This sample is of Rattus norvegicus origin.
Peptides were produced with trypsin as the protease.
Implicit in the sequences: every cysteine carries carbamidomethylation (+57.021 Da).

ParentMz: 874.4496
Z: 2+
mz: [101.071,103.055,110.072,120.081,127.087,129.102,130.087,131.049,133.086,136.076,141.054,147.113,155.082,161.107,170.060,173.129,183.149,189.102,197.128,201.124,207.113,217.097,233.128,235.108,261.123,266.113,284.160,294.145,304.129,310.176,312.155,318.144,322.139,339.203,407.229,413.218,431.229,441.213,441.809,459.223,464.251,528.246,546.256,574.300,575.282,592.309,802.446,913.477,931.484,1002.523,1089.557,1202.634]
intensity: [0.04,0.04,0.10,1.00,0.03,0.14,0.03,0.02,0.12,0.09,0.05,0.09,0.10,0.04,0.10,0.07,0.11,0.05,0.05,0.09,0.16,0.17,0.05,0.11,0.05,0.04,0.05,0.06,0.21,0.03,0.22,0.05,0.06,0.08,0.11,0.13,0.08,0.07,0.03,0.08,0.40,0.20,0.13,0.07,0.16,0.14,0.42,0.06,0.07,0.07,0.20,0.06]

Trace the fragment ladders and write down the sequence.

Converting the precursor at m/z 874.4496 (2+) to neutral mass gives 1746.885 Da.

For the y series, read from the C-terminus and start from water plus a proton (19.018):
y1 147.113: +128.095 = K
y2 310.176: +163.063 = Y
y3 407.229: +97.053 = P
y4 464.251: +57.022 = G
y5 592.309: +128.058 = Q
y7 802.446: +210.137 = perhaps L/I + P (order unknown)
y8 931.484: +129.038 = E
y9 1002.523: +71.039 = A
y10 1089.557: +87.034 = S
y11 1202.634: +113.077 = L/I
The gap from the last y ion to the whole peptide (MH+) is 545.26, which corresponds to a stretch of undetermined residues

b ladder (N-terminus first), start = proton (1.007):
b ion 312.155: +311.148 = a stretch of undetermined residues
b ion 459.223: +147.068 = F
b ion 546.256: +87.033 = S

These singly charged ions give only part of the sequence: [gap 311.148]FSLSAE[gap 210.137]QGPYK. Each L may be isoleucine.

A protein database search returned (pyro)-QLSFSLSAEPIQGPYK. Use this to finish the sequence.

The gap of 311.148 is (pyro)-QLS, calculated 311.148.
The gap of 210.137 is PI, calculated 210.137.
Peptide mass: 1746.883 Da (calculated).

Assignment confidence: almost certain
Ion assignments: y(1) = 147.113; y(2) = 310.176; y(3) = 407.229; y(4) = 464.251; y(5) = 592.309; y(7) = 802.446; y(8) = 931.484; y(9) = 1002.523; y(10) = 1089.557; y(11) = 1202.634; b(3) = 312.155; b(4) = 459.223; b(5) = 546.256; y(1)-H2O = 129.102; y(1)-NH3 = 130.087; y(5)-NH3 = 575.282; y(8)-H2O = 913.477; b(2)-H2O = 207.113; b(3)-H2O = 294.145; b(4)-H2O = 441.213; b(5)-H2O = 528.246; a(2) = 197.128; a(3) = 284.160; a(4) = 431.229; internal-GP-CO = 127.087; internal-GP = 155.082; internal-LS-CO = 173.129; internal-LS = 201.124; internal-SF-H2O = 217.097; internal-PY-CO = 233.128; internal-SF = 235.108; internal-PY = 261.123; internal-SFS-H2O = 304.129; internal-GPY = 318.144; internal-SFS = 322.139; internal-PIQ = 339.203; imm Q = 101.071; imm F = 120.081; imm Y = 136.076